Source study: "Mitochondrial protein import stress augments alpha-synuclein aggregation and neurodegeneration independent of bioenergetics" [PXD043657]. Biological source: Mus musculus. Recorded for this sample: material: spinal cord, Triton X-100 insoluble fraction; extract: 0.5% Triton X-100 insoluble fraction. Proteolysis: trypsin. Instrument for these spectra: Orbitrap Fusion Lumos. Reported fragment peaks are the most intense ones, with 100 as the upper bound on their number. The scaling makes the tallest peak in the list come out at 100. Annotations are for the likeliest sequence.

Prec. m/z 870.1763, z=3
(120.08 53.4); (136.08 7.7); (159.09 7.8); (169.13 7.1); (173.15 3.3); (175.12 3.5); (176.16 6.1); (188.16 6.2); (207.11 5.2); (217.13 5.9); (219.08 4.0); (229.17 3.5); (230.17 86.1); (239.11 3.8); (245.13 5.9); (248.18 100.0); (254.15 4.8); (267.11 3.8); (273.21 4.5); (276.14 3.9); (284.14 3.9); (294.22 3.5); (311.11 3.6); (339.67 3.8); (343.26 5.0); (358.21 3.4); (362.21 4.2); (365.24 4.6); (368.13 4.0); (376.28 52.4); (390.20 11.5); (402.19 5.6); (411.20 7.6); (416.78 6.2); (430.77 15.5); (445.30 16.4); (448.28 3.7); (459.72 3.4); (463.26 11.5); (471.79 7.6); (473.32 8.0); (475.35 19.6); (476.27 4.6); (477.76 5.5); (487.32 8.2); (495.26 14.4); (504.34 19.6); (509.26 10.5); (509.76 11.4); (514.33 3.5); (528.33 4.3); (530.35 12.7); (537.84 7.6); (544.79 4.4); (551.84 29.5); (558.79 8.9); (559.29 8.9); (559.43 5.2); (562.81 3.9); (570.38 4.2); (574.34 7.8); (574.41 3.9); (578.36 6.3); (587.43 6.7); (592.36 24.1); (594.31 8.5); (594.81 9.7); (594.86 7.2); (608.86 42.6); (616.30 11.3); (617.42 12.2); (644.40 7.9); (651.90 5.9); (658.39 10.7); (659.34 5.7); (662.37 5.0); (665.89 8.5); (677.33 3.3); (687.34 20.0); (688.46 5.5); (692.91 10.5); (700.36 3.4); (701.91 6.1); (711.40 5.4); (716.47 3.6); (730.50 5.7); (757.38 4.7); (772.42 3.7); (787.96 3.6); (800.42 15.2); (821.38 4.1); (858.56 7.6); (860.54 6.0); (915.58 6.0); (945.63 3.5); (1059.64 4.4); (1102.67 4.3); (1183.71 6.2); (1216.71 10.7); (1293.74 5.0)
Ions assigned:
y(1)+	376.28
y(2)+	504.34
y(3)+	617.42
y(4)+	730.50
y(6)+	858.56
y(7)+	915.58
y(9)+	1059.64
y(11)+	1293.74
b(1)+	587.43
b(1)++	294.22
b(3)+	860.54
b(3)++	430.77
b(4)++	487.32
b(5)+	1102.67
b(5)++	551.84
b(6)+	1216.71
b(6)++	608.86
b(7)++	658.39
b(8)++	701.91
b(8)-H2O++	692.91
a(1)+	559.43
F immonium	120.08
W immonium	159.09
tag ion	230.17
Sequence: (+229.16)-K(+229.16)WSIENVSFGSGGALLQK(+229.16)
Confidence: 99%
Mods: a TMT 6/10/11-plex tag on the N-terminus, a TMT 6/10/11-plex tag on K1 and a TMT 6/10/11-plex tag on K18; Formula: C111[13C]12H197N26[15N]3O32; Explained intensity: 41%; Backbone bonds with an ion: 14 of 17; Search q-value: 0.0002; Protein's organism: Mus musculus; Order not fixed by the main ion series: W2-S3, G10-S11, G13-A14
Likely also present: (+229.16)-YM(+15.99)HSGPVVAM(+15.99)VWEGLNVVK(+229.16)/3 at m/z 869.47, with y(2)+ 475.35, y(3)+ 574.41, b(3)+ 677.33, y(4)+ 688.46, b(5)+ 821.38